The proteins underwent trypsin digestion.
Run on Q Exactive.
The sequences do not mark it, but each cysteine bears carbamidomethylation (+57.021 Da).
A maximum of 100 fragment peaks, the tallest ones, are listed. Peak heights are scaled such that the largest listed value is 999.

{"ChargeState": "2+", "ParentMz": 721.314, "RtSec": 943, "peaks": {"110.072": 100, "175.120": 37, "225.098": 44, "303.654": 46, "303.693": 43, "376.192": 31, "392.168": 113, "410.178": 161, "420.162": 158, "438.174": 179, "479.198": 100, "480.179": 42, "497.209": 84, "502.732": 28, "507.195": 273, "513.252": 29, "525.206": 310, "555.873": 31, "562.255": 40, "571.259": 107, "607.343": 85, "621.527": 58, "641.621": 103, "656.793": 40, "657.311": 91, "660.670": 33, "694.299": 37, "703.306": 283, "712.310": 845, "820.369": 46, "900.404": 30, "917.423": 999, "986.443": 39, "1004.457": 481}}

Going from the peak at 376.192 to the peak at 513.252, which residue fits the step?
The spacing comes out at 137.060. That corresponds to histidine (H), residue mass 137.059.

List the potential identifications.
EGGGHSPYGSHGGSR
Certainty: firm
Other contenders: n/a

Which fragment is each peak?
imm. H 110.072
y1 175.120
int. HS 225.098
y4 376.192
a5 410.178
b5-H2O 420.162
b5 438.174
a6 497.209
y10^2 502.732
b6-H2O 507.195
y5 513.252
b6 525.206
y11-H2O^2 562.255
y11^2 571.259
y14^2 656.793
y7 657.311
p-H2O^2 712.310
y8 820.369
y9-NH3 900.404
y9 917.423
y10-H2O 986.443
y10 1004.457

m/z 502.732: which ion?
The peak at m/z 502.732 is the ion y10^2, which here means the last 10 residues (SPYGSHGGSR), charge 2+.